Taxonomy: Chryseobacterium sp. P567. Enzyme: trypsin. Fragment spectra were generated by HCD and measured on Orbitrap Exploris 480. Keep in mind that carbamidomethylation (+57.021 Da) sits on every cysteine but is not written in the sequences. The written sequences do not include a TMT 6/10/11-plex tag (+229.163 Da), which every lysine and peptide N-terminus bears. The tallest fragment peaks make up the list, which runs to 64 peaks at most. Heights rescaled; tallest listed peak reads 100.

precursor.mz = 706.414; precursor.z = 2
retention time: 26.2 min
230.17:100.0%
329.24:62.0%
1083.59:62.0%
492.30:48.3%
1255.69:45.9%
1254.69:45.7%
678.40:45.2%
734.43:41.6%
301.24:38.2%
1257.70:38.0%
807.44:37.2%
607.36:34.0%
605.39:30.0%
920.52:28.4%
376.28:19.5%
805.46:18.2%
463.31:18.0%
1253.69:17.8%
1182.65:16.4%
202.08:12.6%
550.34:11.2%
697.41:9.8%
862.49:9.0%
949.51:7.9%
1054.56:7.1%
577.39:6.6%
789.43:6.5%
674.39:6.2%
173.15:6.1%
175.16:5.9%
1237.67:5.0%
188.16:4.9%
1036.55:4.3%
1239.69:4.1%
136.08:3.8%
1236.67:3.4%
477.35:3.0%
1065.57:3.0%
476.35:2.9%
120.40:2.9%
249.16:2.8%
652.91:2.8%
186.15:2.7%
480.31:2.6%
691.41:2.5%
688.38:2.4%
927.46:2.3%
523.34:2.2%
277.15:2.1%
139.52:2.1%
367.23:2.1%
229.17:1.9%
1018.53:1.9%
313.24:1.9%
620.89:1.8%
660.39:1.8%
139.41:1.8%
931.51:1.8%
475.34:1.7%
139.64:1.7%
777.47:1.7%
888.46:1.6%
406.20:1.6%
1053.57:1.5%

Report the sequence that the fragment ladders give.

Taking the precursor at m/z 706.414 with its charge of 2+, we get a neutral mass of 1410.813 Da.

y ladder, starting at 19.018 for water plus a proton, read from the C-terminus:
y1 376.28: +357.26 = K(+229.16)
y2 463.31: +87.03 = S
y3 550.34: +87.03 = S
y4 607.36: +57.02 = G
y5 678.40: +71.04 = A
y6 807.44: +129.04 = E
y7 920.52: +113.08 = L/I
y8 1083.59: +163.07 = Y
Difference between MH+ and the last y ion: 328.23 = V with the terminal +229.16

b ladder as read from the N-terminus, with a proton (1.007) as the base:
b1 329.24: +328.23 = V with the terminal +229.16
b2 492.30: +163.06 = Y
b3 605.39: +113.09 = L/I
b4 734.43: +129.04 = E
b5 805.46: +71.03 = A
b6 862.49: +57.03 = G
b7 949.51: +87.02 = S
b8 1036.55: +87.04 = S
Difference between MH+ less water and the last b ion: 357.26 = K(+229.16)

The spectrum is assigned to VYLEAGSSK, calculated mass 1410.812 Da. Caveat: nothing in these steps tells L from I.

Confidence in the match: 0.99
Fragment assignments: imm(Y) = 136.08, cleaved tag = 230.17, int(YL-CO) = 249.16, int(YL) = 277.15, a1 = 301.24, b1 = 329.24, y1 = 376.28, int(YLE) = 406.20, y2 = 463.31, b2 = 492.30, y3 = 550.34, a3 = 577.39, b3 = 605.39, y4 = 607.36, y5-H2O = 660.39, y5 = 678.40, p-H2O 2+ = 697.41, b4 = 734.43, a5 = 777.47, y6-H2O = 789.43, b5 = 805.46, y6 = 807.44, b6 = 862.49, y7 = 920.52, b7-H2O = 931.51, b7 = 949.51, b8-H2O = 1018.53, b8 = 1036.55, y8-H2O = 1065.57, y8 = 1083.59